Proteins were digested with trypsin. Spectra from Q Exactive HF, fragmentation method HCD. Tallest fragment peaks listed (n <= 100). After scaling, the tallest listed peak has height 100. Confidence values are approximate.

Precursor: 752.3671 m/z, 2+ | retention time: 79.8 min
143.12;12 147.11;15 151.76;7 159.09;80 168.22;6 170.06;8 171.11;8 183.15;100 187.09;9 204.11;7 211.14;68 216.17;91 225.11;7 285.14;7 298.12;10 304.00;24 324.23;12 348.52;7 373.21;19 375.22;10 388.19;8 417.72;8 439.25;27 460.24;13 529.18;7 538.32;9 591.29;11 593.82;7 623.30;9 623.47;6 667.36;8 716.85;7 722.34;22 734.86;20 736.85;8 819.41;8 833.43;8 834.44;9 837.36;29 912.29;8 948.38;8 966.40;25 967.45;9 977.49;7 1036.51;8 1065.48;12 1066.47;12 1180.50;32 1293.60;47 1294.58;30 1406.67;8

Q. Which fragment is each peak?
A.
- y1, 147.11
- a2, 183.15
- b2, 211.14
- b3, 324.23
- y3, 375.22
- b4, 439.25
- b5, 538.32
- y5, 591.29
- b6, 667.36
- y6, 722.34
- y7, 837.36
- y8-H2O, 948.38
- y8, 966.40
- y9, 1065.48
- y10, 1180.50
- y11, 1293.60
- y12, 1406.67

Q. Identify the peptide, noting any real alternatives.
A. PIIDVEN[+0.9840]MTDLDK - near certain

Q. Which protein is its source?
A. Guanine nucleotide-binding protein subunit gamma (gngt1, Q6PBN9), residues 2 to 14.